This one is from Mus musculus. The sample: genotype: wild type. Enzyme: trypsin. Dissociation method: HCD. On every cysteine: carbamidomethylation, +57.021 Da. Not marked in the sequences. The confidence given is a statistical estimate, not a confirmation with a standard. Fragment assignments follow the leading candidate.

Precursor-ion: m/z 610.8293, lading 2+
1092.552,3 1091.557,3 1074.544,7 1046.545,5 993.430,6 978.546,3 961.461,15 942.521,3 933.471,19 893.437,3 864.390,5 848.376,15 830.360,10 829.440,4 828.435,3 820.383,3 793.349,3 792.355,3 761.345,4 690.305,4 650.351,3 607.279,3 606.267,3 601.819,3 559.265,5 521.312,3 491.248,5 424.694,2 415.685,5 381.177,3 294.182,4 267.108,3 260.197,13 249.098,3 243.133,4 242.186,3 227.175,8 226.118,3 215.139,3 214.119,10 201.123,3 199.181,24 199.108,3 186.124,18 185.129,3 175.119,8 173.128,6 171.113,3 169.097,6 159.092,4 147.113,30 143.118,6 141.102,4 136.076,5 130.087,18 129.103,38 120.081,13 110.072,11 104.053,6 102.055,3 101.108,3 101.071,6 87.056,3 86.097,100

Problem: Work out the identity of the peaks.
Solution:
147.113  y1 +K
260.197  y2 +L
559.265  b5
690.305  b6 +M
761.345  b7 +A
381.177  b7²⁺
848.376  b8 +S
424.694  b8²⁺
961.461  b9 +L
1074.544  b10 +L
129.103  y1-H2O
130.087  y1-NH3
242.186  y2-H2O
1046.545  y10-H2O
830.360  b8-H2O
415.685  b8-H2O²⁺
820.383  a8
933.471  a9
601.819  precursor-H2O²⁺
173.128  SL-CO internal
199.181  LL-CO internal
201.123  SL internal
227.175  LL internal
86.097  Imm-L/I
101.108  Imm-K
102.055  Imm-E
104.053  Imm-M

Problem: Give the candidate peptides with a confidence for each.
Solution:
#1 RAAEMMASLLK: very high, 99%

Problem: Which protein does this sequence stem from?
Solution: Kinesin-1 heavy chain (Kif5b, Q61768), residues 550 to 560.

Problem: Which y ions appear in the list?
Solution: y1 and y2.